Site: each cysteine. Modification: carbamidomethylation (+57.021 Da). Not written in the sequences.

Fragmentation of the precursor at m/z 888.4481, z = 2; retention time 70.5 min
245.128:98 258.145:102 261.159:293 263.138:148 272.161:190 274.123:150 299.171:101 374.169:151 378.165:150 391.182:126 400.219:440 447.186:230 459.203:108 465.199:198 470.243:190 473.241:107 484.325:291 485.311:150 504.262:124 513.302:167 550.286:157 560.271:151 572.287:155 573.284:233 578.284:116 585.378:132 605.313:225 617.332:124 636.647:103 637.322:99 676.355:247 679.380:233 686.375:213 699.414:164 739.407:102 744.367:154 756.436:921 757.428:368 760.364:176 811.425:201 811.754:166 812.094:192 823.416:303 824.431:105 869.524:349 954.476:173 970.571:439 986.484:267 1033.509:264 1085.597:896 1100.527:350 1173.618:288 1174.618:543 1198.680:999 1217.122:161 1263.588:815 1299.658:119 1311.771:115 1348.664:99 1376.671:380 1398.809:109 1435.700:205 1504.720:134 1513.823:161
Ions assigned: y10 1263.59, b4 400.22, y11 1376.67, b9 1100.53, y7 823.42, y8 986.48, b6 676.36, y5 605.31, b3 272.16, b5 513.30, y12-NH3++ 744.37, y12 1504.72, y3 391.18, y4 504.26, y2-H2O 258.15, int GIQ 299.17
ID: TGIQIYNYFATLDEK (prob. 99%)
Modifications: none
Formula: C82H122N18O26
Calculated monoisotopic mass: 1774.8778 Da
Matched intensity: 27%
Cleavages seen: 10 of 14
From protein: Uncharacterized protein (PTTT1_LOCUS1265, A0A8J9X013)
Position in protein: 122-136
Organism: Phaeodactylum tricornutum
Precursor neutral mass: 1774.882 Da
Residues the ladder does not order: T1-I3, D13-K15

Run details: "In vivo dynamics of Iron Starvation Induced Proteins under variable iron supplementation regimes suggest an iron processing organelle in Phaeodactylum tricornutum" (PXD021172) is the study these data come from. The sample was sourced from Phaeodactylum tricornutum. Sample details: material: cells. Enzyme: trypsin. Recorded on Q Exactive Plus.